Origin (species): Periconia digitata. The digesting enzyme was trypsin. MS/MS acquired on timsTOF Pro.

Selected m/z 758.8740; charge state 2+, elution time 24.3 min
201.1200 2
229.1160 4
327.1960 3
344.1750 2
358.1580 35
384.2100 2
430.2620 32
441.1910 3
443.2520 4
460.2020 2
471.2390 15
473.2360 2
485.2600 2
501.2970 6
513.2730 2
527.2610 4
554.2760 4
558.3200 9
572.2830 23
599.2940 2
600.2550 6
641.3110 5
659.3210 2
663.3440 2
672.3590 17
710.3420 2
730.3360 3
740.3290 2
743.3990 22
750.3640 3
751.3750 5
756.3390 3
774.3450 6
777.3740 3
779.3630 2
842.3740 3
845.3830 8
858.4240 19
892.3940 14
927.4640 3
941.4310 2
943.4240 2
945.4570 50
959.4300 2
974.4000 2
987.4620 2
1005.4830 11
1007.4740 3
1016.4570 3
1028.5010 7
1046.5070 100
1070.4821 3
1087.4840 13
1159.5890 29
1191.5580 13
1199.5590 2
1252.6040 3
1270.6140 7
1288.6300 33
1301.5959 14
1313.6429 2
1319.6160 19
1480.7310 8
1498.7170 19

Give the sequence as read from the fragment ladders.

Taking the precursor at m/z 758.8740 with its charge of 2+, we get a neutral mass of 1515.733 Da.

y ions in order from the C-terminus, measured from water plus a proton (19.018):
y? 430.2620: +411.2442 = a gap of unknown composition
y? 501.2970: +71.0350 = A
y? 558.3200: +57.0230 = G
y? 672.3590: +114.0390 = N
y? 743.3990: +71.0400 = A
y? 858.4240: +115.0250 = D
y? 945.4570: +87.0330 = S
y? 1046.5070: +101.0500 = T
y? 1159.5890: +113.0820 = L/I
y? 1288.6300: +129.0410 = E
The gap from the last y ion to the whole peptide (MH+) is 228.11, which corresponds to a gap, perhaps D + L/I, or E + V, or M + P

b-ion series, N-terminus onward, starting at 1.007 (a proton):
b2 229.1160: +228.1087 = a gap, perhaps D + L/I, or E + V, or M + P
b3 358.1580: +129.0420 = E
b4 471.2390: +113.0810 = L/I
b5 572.2830: +101.0440 = T
b6 659.3210: +87.0380 = S
b7 774.3450: +115.0240 = D
b8 845.3830: +71.0380 = A
b9 959.4300: +114.0470 = N
b10 1016.4570: +57.0270 = G
b11 1087.4840: +71.0270 = A
Subtract the last b ion from the whole peptide (MH+, less water): 411.25 = a gap of unknown composition

Sequence with mass gaps: <228.1087>ELTSDANGA<411.2442>. Each L may be isoleucine.

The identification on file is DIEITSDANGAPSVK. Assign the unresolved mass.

DI weighs 228.111, for the gap of 228.1087.
PSVK weighs 411.248, for the gap of 411.2442.
Its calculated mass is 1515.742 Da, and the precursor gives 1515.733.

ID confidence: 99%
Peaks accounted for: {"y4": 430.2620, "y5": 501.2970, "y6": 558.3200, "y7": 672.3590, "y8": 743.3990, "y9": 858.4240, "y10": 945.4570, "y10++": 473.2360, "y11": 1046.5070, "y12": 1159.5890, "y13": 1288.6300, "b2": 229.1160, "b3": 358.1580, "b4": 471.2390, "b5": 572.2830, "b6": 659.3210, "b7": 774.3450, "b8": 845.3830, "b9": 959.4300, "b10": 1016.4570, "b11": 1087.4840, "y11-H2O": 1028.5010, "y13-H2O": 1270.6140, "b5-H2O": 554.2760, "b6-H2O": 641.3110, "b7-H2O": 756.3390, "a2": 201.1200, "precursor-NH3++": 750.3640}
Likely interfering peptide: VVQWLDDSQQATK (2+, m/z 759.38): y8 892.3940, y9 1005.4830, y10 1191.5580, b10 1199.5590, y11 1319.6160